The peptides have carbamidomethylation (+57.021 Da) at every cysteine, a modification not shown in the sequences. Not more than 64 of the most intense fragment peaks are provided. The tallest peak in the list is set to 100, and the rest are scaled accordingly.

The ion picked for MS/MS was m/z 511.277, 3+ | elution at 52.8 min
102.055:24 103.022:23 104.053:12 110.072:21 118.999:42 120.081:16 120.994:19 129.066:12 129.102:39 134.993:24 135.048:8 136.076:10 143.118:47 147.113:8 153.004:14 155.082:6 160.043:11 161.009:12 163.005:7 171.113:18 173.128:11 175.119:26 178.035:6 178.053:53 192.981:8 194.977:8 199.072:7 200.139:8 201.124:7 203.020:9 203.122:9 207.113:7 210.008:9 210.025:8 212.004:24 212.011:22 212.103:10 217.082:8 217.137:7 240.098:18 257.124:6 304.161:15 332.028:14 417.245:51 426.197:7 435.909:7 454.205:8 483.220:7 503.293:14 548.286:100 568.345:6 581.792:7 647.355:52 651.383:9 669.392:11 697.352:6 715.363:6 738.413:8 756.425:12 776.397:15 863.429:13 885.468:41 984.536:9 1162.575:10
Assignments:
- y1 +R, 175.119
- y2 +E, 304.161
- y3 +L, 417.245
- y4 +M, 548.286
- y5 +V, 647.355
- y6 +E, 776.397
- y7 +S, 863.429
- y10 +PTT, 1162.575
- y10 2+, 581.792
- b2 +GL, 171.113
- b6, 568.345
- b7 +T, 669.392
- b8 +S, 756.425
- b9 +E, 885.468
- b10 +V, 984.536
- b7-H2O, 651.383
- b8-H2O, 738.413
- a2, 143.118
- int SE-H2O, 199.072
- int AK, 200.139
- int SE, 217.082
- imm(E), 102.055
- imm(M), 104.053
What it could be:
#1 GLAKPTTSEVMLER (firm)
Formula: C65H114N18O22S
Matched intensity: 48%
Bonds covered: 10 of 13
Source protein: NUAK family SNF1-like kinase 1 (NUAK1, O60285)
Position in protein: 351-364
Species: Homo sapiens
Observed mass: 1530.809 Da

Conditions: Origin (species): Homo sapiens. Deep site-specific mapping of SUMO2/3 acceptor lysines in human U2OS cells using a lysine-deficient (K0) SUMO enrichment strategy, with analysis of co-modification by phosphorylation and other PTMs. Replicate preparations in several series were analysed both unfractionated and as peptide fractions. Experimental condition: strain: U2OS; material: cells; method: Q Exactive HF. The proteins underwent trypsin digestion. Ions fragmented via HCD.